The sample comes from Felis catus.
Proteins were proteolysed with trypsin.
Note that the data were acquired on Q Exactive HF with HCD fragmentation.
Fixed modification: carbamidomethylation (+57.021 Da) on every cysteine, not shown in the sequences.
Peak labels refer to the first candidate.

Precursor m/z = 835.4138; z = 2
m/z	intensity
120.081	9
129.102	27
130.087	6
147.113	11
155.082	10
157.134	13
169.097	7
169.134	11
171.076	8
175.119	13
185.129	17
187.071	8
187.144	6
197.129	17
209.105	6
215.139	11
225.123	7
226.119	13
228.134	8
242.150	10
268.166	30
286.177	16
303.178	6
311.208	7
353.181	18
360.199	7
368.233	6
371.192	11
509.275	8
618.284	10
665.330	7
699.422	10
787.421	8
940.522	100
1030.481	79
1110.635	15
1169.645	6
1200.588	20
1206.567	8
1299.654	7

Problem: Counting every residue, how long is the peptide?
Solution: It contains 15 residues.

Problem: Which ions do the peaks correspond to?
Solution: 175.119 y1; 303.178 y2; 360.199 y3; 618.284 y5; 1030.481 y9; 1200.588 y11; 1299.654 y12; 371.192 b3; 225.123 b2-H2O; 353.181 b3-H2O; 509.275 b5-H2O; 215.139 a2; 268.166 int(GIP)

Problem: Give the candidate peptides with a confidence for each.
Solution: ELQVGIPVTDEEGQR
Estimated probability: 99%
Could also be: nothing close